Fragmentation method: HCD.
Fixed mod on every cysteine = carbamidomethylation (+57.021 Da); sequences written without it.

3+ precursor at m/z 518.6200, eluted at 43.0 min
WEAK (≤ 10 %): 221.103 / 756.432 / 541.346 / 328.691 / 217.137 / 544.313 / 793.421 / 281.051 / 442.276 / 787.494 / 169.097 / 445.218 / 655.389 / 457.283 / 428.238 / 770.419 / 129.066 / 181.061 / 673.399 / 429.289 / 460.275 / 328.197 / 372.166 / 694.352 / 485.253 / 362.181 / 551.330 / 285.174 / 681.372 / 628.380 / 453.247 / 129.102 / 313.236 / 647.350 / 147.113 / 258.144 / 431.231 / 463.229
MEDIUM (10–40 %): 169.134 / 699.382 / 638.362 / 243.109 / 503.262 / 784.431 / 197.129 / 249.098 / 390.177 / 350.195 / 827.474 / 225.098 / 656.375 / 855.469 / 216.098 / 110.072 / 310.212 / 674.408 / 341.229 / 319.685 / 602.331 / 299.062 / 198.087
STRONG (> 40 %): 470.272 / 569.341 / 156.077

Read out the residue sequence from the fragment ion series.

The precursor ion (m/z 518.6200, charge 3+) has a neutral mass of 1552.838 Da.

y ladder, read from the C-terminal end, beginning with water plus a proton (19.018):
y1 156.077: +137.059 = H
y2 243.109: +87.032 = S
y3 390.177: +147.068 = F
y4 503.262: +113.085 = L/I
y5 602.331: +99.069 = V
y6 699.382: +97.051 = P
y7 770.419: +71.037 = A
From the final y ion to the whole peptide (MH+): 783.43 = a gap (residues unknown)

Series: b; read from: N-terminus; start: a proton (1.007):
b 341.229: +340.222 = a gap (residues unknown)
b 470.272: +129.043 = E
b 569.341: +99.069 = V
b 656.375: +87.034 = S
b 784.431: +128.056 = Q
b 855.469: +71.038 = A

These steps get as far as (340.222 Da)EVSQAPVLFSH, leaving the gaps open. I and L are not distinguished.

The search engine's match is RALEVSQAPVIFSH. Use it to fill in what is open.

- RAL: calculated 340.222, observed 340.222
Peptide mass: 1552.836 Da (calculated).

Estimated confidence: confident, 99%
Peak labels: imm(H) (110.072), y1 (156.077), AP internal (169.097), PV-CO internal (169.134), PV internal (197.129), SQ-H2O internal (198.087), SQ internal (216.098), y2-H2O (225.098), y2 (243.109), b5(2+) (285.174), PVI internal (310.212), a3 (313.236), b6-H2O(2+) (319.685), b6(2+) (328.691), b3 (341.229), y6(2+) (350.195), y3-H2O (372.166), y3 (390.177), b8(2+) (428.238), a4 (442.276), b4-NH3 (453.247), PVIF internal (457.283), b4 (470.272), y4-H2O (485.253), y4 (503.262), a5 (541.346), PVIFS internal (544.313), b5-H2O (551.330), b5 (569.341), y5 (602.331), a6 (628.380), b6-H2O (638.362), b6 (656.375), y6-H2O (681.372), y6 (699.382), a7 (756.432), y7 (770.419), b7 (784.431), a8 (827.474), b8 (855.469)